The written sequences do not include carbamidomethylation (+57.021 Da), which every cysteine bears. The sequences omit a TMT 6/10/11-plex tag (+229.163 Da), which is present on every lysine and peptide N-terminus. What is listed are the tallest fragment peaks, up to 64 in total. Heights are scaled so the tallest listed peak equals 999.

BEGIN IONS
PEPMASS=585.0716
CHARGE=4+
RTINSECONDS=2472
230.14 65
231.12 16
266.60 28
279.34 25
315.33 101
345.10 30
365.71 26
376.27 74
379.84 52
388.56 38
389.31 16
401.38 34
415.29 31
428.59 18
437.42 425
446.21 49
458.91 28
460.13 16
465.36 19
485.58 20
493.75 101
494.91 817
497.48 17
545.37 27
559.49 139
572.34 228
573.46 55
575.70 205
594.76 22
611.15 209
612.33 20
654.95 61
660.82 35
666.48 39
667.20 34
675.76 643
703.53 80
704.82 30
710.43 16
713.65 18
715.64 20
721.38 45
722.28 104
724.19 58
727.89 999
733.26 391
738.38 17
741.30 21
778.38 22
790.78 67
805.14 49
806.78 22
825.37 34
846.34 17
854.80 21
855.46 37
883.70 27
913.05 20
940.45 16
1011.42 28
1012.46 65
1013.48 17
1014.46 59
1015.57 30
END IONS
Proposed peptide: QRDEDDEAYGKPVK (prob. 99%)
Theoretical neutral mass: 2336.2581 Da; Mass error: -0.3 ppm; Matched intensity: 56%; Bonds covered: 9 of 13; Protein match: Choline transporter-like protein 4 (SLC44A4, Q53GD3); Protein positions: 5-18; Taxon: Homo sapiens; Observed mass: 2336.257 Da; Order not fixed by the main ion series: Q1-D3, E4-D5, P12-V13
Assigned peaks:
- b3^2, 315.33
- y1, 376.27
- b5^2, 437.42
- y5^2, 493.75
- b6^2, 494.91
- b7^2, 559.49
- y3, 572.34
- y3+i, 573.46
- y6^2, 575.70
- b8^2, 594.76
- y7^2, 611.15
- y8^2, 675.76
- b10^2, 704.82
- y9^2, 733.26

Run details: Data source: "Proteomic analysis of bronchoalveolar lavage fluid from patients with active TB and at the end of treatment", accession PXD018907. Sample species: Homo sapiens. Sample details: material: bronchoalveolar lavage fluid supernatant; mixed groups: active TB pretreatment and end of treatment in one TMT set; extract: albumin and IgG depleted, C18 StageTip fractionated peptides; fraction: fraction 3. Proteins were subjected to digestion with trypsin. Fragmentation: CID; instrument: Orbitrap Fusion Lumos. Fragment m/z values are accurate only to about 0.5.